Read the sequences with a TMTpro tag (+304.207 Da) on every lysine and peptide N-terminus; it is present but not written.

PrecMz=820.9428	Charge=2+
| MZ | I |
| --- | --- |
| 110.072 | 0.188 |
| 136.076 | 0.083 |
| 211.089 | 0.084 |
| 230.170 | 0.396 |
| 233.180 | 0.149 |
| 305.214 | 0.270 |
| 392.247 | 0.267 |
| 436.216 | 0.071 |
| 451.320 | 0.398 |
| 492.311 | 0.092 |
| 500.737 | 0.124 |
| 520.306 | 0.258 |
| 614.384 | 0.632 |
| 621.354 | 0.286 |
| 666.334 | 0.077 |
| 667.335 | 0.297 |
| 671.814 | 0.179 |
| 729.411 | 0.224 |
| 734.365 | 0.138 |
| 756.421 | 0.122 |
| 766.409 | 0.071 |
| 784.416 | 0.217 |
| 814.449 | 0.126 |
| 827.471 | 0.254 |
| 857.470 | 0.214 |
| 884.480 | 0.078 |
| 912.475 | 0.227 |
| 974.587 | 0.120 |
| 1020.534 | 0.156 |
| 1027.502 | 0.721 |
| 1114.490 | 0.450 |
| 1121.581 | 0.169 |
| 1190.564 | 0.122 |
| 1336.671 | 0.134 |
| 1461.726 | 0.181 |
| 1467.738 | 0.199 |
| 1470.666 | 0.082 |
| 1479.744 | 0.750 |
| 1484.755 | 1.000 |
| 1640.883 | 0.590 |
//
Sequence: SQTYDGYAK
Certainty: speculative
Close rivals: STQYDGAYK, speculative; STQYDGYAK, speculative
Observed mass: 1639.871 Da
Interpreted peaks (first sequence):
mz,ion
136.08,imm. Y
305.21,tag ion
392.25,b1
451.32,y1
492.31,a2
520.31,b2
621.35,b3
756.42,a4
766.41,b4-18
784.42,b4
857.47,y5
1020.53,y6
1121.58,y7
1190.56,b8
1640.88,parent

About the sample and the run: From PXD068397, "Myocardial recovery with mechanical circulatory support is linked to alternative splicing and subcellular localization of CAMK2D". Sample source (organism): Homo sapiens. Proteolytic enzyme: trypsin. Instrument | Q Exactive HF-X. The peak lists were processed by MaxQuant, which moves fragments of known charge to their 1+ m/z.